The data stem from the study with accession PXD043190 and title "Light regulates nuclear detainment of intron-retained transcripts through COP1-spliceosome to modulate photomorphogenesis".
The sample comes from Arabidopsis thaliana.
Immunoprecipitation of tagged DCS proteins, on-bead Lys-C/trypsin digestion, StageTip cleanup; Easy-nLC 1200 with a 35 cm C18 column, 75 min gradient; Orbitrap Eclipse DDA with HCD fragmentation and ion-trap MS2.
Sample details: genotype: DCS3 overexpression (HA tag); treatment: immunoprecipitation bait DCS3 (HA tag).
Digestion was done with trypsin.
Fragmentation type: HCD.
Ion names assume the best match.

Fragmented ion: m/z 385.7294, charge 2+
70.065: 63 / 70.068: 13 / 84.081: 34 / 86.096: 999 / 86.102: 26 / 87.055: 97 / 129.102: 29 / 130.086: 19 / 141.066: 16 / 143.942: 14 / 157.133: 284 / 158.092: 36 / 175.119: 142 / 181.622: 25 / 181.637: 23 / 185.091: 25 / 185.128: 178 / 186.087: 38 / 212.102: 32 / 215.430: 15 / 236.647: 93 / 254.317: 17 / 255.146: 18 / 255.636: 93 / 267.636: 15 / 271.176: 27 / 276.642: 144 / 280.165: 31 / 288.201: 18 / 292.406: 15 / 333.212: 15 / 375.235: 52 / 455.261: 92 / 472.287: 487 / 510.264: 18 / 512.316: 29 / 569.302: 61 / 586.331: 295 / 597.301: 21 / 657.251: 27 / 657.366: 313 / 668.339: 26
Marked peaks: 175.119 is y1 +R; 288.201 is y2 +L; 375.235 is y3 +S; 472.287 is y4 +P; 236.647 is y4^2; 586.331 is y5 +N; 657.366 is y6 +A; 185.128 is b2 +IA; 158.092 is y1-NH3; 455.261 is y4-NH3; 569.302 is y5-NH3; 157.133 is a2; 271.176 is a3; 185.091 is int PS; 186.087 is int AN; 212.102 is int NP; 70.065 is Imm-P; 86.096 is Imm-L/I; 87.055 is Imm-N
Top hit: IANPSLR (very strong)
Mods: none; Chemical formula: C33H59N11O10; Theoretical neutral mass: 769.4446 Da; Error: -0.5 ppm; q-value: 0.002; Source protein: Adenine nucleotide transporter BT1, chloroplastic/mitochondrial (BT1, Q9SUV1); Position in protein: 106-112; Precursor neutral mass: 769.444 Da; Order taken from the database: none